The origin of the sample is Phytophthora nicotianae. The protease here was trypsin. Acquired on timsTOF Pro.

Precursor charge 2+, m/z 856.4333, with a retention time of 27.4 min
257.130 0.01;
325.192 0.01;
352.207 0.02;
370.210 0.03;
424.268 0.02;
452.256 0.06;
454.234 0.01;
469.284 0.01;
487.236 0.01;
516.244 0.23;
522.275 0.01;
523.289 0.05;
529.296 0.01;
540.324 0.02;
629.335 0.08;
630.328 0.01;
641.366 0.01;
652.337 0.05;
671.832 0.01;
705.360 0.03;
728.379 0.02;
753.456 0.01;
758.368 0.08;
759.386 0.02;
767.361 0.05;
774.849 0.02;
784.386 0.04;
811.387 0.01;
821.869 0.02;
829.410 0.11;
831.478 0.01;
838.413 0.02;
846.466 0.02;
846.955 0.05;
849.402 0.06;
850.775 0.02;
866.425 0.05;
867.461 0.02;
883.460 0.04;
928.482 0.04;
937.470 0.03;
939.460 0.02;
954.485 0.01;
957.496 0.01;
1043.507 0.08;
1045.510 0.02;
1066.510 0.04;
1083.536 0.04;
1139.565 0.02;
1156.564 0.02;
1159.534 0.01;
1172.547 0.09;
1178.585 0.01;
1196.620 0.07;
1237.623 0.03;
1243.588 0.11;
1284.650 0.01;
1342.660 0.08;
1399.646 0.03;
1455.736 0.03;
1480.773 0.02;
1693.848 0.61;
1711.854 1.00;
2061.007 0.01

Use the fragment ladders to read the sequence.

Taking the precursor at m/z 856.4333 with its charge of 2+, we get a neutral mass of 1710.852 Da.

y ladder as read from the C-terminus, with water plus a proton (19.018) as the base:
y(n) 516.244: +497.226 = a gap, left open
y(n) 629.335: +113.091 = L/I
y(n) 758.368: +129.033 = E
y(n) 829.410: +71.042 = A
y(n) 928.482: +99.072 = V
y(n) 1043.507: +115.025 = D
y(n) 1172.547: +129.040 = E
y(n) 1243.588: +71.041 = A
y(n) 1342.660: +99.072 = V
y(n) 1455.736: +113.076 = L/I
Taking the last y ion from MH+ leaves 256.12 = tentatively Q + Q

b series (read from the N-terminus; start 1.007, a proton):
b2 257.130: +256.123 = tentatively Q + Q
b3 370.210: +113.080 = L/I
b4 469.284: +99.074 = V
b5 540.324: +71.040 = A
b7 784.386: +244.062 = a gap that could be D + E
b8 883.460: +99.074 = V
b9 954.485: +71.025 = A
b10 1083.536: +129.051 = E
b11 1196.620: +113.084 = L/I
Final b -> MH+ less water: 497.23 = a gap, left open

Together the steps give [256.123 Da]LVAEDVAEL[497.226 Da], with each open stretch written as its mass. Mass does not tell L from I, so L stands for either.

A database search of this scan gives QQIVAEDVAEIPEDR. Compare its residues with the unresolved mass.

256.123: QQ, 256.117 by calculation
497.226: PEDR, 497.223 by calculation
The whole peptide comes to 1710.842 Da, against 1710.852 measured.

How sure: 0.99
Ion assignments: 257.130 [b2] | 352.207 [b3-H2O] | 370.210 [b3] | 452.256 [b4-NH3] | 469.284 [b4] | 516.244 [y4] | 523.289 [b5-NH3] | 540.324 [b5] | 629.335 [y5] | 652.337 [b6-NH3] | 671.832 [y12^2] | 728.379 [y13^2] | 758.368 [y6] | 767.361 [b7-NH3] | 784.386 [b7] | 811.387 [y7-H2O] | 829.410 [y7] | 866.425 [b8-NH3] | 883.460 [b8] | 928.482 [y8] | 937.470 [b9-NH3] | 954.485 [b9] | 1043.507 [y9] | 1066.510 [b10-NH3] | 1083.536 [b10] | 1172.547 [y10] | 1196.620 [b11] | 1243.588 [y11] | 1342.660 [y12] | 1455.736 [y13] | 1711.854 [precursor]